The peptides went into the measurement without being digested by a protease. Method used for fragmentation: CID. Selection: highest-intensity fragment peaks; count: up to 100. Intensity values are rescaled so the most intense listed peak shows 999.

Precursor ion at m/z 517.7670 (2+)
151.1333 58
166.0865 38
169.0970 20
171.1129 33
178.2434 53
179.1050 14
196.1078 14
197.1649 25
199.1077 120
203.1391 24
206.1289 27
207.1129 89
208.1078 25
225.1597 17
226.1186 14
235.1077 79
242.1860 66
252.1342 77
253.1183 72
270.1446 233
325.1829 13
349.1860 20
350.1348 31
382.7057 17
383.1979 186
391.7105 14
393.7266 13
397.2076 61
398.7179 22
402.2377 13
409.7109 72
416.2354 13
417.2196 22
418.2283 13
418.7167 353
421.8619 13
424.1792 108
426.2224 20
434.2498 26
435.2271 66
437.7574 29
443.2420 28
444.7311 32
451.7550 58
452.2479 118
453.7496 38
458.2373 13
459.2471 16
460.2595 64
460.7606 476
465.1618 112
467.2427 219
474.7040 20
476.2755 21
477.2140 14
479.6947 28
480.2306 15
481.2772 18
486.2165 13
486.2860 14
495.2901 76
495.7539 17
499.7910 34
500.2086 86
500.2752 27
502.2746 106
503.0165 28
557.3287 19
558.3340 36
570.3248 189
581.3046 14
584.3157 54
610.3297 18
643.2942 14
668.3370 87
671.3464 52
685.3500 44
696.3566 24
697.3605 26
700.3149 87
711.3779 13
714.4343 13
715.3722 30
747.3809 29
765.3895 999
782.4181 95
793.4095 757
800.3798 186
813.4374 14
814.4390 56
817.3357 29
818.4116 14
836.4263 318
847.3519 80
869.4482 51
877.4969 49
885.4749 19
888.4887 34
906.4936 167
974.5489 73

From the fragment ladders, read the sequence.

In neutral form, the 2+ precursor at m/z 517.7670 has a mass of 1033.519 Da.

Series: y; read from: C-terminus; start: water plus a proton (19.018):
y1 166.0865: +147.0687 = F
y2 253.1183: +87.0318 = S
y? 581.3046: +328.1863 = residues not identified by this step
y? 668.3370: +87.0324 = S
y? 765.3895: +97.0525 = P
y? 836.4263: +71.0368 = A
Going from the last y ion to the whole peptide (MH+): 198.10 = possibly P + T (order not shown)

b ladder as read from the N-terminus, with a proton (1.007) as the base:
b2 199.1077: +198.1004 = possibly P + T (order not shown)
b3 270.1446: +71.0369 = A
b? 610.3297: +340.1851 = residues not identified by this step
b? 711.3779: +101.0482 = T
b? 782.4181: +71.0402 = A
b? 869.4482: +87.0301 = S
Whole peptide (MH+, less water) minus the last b ion: 147.07 = F

From b 610.3297, y 581.3046 and the neutral mass: 156.10 = R

The steps fix [gap 198.1004]APSRTASF, where a mass stands for residues that they leave open.

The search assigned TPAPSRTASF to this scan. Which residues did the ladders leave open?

198.1004: TP, 198.100 by calculation
The whole peptide comes to 1033.519 Da, against 1033.519 measured.

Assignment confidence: 99%
Matched peaks: 166.09 y(1); 253.12 y(2); 581.30 y(5); 668.34 y(6); 765.39 y(7); 383.20 y(7)++; 836.43 y(8); 418.72 y(8)++; 467.24 y(9)++; 199.11 b(2); 270.14 b(3); 610.33 b(6); 711.38 b(7); 782.42 b(8); 391.71 b(8)++; 869.45 b(9); 435.23 b(9)++; 235.11 y(2)-H2O; 747.38 y(7)-H2O; 818.41 y(8)-H2O; 409.71 y(8)-H2O++; 458.24 y(9)-H2O++; 252.13 b(3)-H2O; 349.19 b(4)-H2O; 382.71 b(8)-H2O++; 426.22 b(9)-H2O++; 171.11 a(2); 169.10 internal PA